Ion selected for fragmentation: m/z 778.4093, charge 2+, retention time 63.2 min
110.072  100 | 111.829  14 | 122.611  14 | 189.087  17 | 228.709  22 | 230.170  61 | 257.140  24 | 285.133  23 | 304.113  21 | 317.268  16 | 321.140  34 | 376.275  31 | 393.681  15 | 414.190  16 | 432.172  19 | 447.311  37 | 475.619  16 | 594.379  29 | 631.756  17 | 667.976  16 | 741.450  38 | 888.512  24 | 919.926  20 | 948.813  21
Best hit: TSDQVHFFFAK(+229.16)
Confidence in the match: 0.99
Modifications: a TMT 6/10/11-plex tag on K11
Elemental formula: C71[13C]4H107N16[15N]O19
Theoretical neutral mass: 1554.8034 Da
Protein: Antithrombin-III (SERPINC1, G1SIK0)
Organism: Oryctolagus cuniculus
Measured neutral mass: 1554.804 Da
Order not shown by the fragments: T1-S2, V5-H6
Explained peaks:
110.07 imm H
230.17 cleaved tag
741.45 y4
447.31 y2
376.28 y1
594.38 y3
257.14 internal HF-CO
888.51 y5
285.13 internal HF
304.11 b3
432.17 b4
189.09 b2

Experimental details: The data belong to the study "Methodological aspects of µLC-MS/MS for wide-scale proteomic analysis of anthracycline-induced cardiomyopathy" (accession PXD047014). The biological source of the sample is Oryctolagus cuniculus. The sample: strain: New Zealand White; material: left ventricular myocardium; tmt channels: daunorubicin-treated and saline control, 3 animals each. Enzyme: trypsin. Mass spectrometer Q Exactive, fragmentation HCD.